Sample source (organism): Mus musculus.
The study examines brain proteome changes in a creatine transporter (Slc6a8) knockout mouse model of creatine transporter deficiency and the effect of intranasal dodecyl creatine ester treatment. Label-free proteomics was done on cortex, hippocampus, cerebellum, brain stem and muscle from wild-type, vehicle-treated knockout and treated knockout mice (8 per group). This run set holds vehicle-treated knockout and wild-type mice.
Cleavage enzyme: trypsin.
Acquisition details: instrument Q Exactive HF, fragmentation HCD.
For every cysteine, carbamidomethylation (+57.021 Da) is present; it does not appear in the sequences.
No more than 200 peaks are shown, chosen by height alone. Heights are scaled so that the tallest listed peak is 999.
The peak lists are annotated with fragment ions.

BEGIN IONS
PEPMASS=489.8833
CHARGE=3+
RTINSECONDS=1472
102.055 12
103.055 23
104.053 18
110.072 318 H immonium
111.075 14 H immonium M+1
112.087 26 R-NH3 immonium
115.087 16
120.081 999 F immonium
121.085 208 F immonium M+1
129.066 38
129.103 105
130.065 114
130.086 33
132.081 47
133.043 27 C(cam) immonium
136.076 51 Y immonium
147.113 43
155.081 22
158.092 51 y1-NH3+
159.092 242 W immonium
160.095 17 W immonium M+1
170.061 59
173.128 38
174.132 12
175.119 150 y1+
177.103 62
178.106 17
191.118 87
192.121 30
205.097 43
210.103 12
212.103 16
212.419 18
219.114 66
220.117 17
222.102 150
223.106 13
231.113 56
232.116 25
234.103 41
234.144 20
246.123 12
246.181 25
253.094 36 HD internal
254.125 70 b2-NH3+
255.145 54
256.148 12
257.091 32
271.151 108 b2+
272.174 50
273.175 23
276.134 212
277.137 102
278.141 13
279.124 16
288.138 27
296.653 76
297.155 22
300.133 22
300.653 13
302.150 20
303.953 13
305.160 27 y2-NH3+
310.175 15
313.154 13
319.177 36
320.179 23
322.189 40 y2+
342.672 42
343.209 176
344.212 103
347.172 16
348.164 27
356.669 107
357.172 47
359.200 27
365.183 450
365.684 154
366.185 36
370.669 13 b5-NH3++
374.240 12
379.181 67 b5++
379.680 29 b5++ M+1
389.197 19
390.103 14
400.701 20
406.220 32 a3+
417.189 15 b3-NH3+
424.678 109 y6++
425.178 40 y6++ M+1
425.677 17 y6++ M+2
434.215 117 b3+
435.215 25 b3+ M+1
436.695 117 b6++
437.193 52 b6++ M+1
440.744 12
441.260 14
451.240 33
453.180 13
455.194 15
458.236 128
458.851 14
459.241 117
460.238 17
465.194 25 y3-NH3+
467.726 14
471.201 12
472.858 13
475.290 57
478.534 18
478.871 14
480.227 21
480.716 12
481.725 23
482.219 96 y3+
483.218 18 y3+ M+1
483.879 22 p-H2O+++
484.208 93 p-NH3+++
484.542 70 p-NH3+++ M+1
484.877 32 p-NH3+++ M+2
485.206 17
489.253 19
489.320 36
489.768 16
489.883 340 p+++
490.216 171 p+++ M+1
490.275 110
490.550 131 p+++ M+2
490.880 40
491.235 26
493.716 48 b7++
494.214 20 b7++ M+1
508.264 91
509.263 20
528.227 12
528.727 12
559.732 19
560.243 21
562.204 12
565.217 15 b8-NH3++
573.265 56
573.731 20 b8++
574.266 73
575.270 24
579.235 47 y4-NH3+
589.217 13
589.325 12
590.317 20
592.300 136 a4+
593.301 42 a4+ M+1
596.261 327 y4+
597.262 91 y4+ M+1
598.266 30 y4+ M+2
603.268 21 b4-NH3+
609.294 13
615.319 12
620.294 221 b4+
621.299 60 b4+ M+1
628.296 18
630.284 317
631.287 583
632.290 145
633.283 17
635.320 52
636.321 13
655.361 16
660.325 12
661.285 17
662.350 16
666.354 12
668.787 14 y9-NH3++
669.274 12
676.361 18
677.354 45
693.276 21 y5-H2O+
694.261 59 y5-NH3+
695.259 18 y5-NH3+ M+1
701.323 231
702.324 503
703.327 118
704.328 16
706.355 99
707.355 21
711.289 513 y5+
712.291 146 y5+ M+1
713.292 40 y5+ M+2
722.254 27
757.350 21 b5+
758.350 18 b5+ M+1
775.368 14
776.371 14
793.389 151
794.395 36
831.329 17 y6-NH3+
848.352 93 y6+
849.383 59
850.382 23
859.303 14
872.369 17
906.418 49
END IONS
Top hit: NRYWHDNCFR [very high]
PTMs: only the fixed ones | Elemental formula: C64H86N22O17S | Precursor mass error: +1.3 ppm | Cleavages seen: 8 of 9 | Taxon: Mus musculus | Observed mass: 1466.628 Da
Further peaks fit a co-eluting peptide: WSACTQVK, 2+, precursor 490.24. Ions: y1+ (147.11), y2+ (246.18), y3+ (374.24), y4+ (475.29), y5+ (635.32), y6+ (706.36), y7+ (793.39)